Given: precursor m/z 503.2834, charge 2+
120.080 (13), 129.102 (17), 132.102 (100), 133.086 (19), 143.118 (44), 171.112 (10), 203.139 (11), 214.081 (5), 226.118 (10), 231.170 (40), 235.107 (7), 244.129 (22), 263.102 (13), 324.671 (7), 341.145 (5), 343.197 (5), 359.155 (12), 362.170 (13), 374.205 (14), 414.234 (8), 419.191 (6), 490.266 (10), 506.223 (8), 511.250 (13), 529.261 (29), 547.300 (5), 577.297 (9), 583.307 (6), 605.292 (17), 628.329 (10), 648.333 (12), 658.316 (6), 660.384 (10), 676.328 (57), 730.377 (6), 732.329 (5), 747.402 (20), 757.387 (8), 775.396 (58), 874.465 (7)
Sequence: GIDKDFVVL [confident]
Modifications: none; Chemical formula: C47H76N10O14; Calculated monoisotopic mass: 1004.5542 Da; Error: -2.0 ppm; Intensity explained: 75%; Measured neutral mass: 1004.552 Da
Annotation:
120.080 13 imm(F)
129.102 17 none
132.102 100 y(1)
133.086 19 none
143.118 44 a(2)
171.112 10 b(2)
203.139 11 none
214.081 5 none
226.118 10 none
231.170 40 y(2)
235.107 7 int. DF-CO
244.129 22 int. DK
263.102 13 int. DF
324.671 7 none
341.145 5 none
343.197 5 none
359.155 12 int. DKD
362.170 13 int. DFV
374.205 14 none
414.234 8 b(4)
419.191 6 none
490.266 10 int. KDFV
506.223 8 int. DKDF
511.250 13 b(5)-H2O
529.261 29 b(5)
547.300 5 none
577.297 9 none
583.307 6 none
605.292 17 none
628.329 10 none
648.333 12 a(6)
658.316 6 b(6)-H2O
660.384 10 none
676.328 57 b(6)
730.377 6 none
732.329 5 none
747.402 20 a(7)
757.387 8 b(7)-H2O
775.396 58 b(7)
874.465 7 b(8)

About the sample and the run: The origin of the sample is Marchantia polymorpha. Peptides were generated by digestion with trypsin. Setup: Orbitrap Exploris 480, HCD.